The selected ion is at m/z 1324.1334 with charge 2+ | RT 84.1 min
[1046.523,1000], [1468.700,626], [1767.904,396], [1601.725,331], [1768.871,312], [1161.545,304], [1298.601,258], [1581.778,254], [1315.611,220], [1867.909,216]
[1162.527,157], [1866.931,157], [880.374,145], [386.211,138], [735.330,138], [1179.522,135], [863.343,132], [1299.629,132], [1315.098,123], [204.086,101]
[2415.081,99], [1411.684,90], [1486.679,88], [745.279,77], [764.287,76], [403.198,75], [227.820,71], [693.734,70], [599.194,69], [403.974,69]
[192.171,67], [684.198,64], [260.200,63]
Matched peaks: 386.211 (y3 +PNR) | 735.330 (y6 +GYE) | 1046.523 (y9 +PTL) | 1161.545 (y10 +D) | 1298.601 (y11 +H) | 1411.684 (y12 +L) | 1468.700 (y13 +G) | 1581.778 (y14 +I) | 1866.931 (y16 +VW) | 880.374 (b9) | 1179.522 (b11 +WI) | 1486.679 (b14 +GLH) | 1601.725 (b15 +D) | 764.287 (b8-17) | 863.343 (b9-17) | 1162.527 (b11-17) | 1315.098 (p-18^2+) | 1315.611 (p-17^2+)
Possible peptides:
1. SSGNSGQYVWIGLHDPTLGYEPNR (probable)
Modified residues: none
Chemical formula: C117H171N33O38
Theoretical neutral mass: 2646.2463 Da
Precursor mass error: +2.3 ppm
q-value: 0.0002
Protein: Regenerating islet-derived protein 3-gamma (Reg3g, O09049)
Order not shown by the fragments: S1-Y8, P16-L18, G19-E21, P22-R24

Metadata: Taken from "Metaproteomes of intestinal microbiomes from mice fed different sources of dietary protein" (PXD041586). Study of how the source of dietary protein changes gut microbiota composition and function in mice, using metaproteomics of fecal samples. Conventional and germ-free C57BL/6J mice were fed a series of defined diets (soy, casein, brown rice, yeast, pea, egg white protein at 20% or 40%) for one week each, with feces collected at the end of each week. Experimental condition: strain: C57BL/6J; material: feces; treatment: 20% casein protein diet. The digest was prepared with trypsin. Instrument used: Q Exactive HF. Fragmentation used: HCD.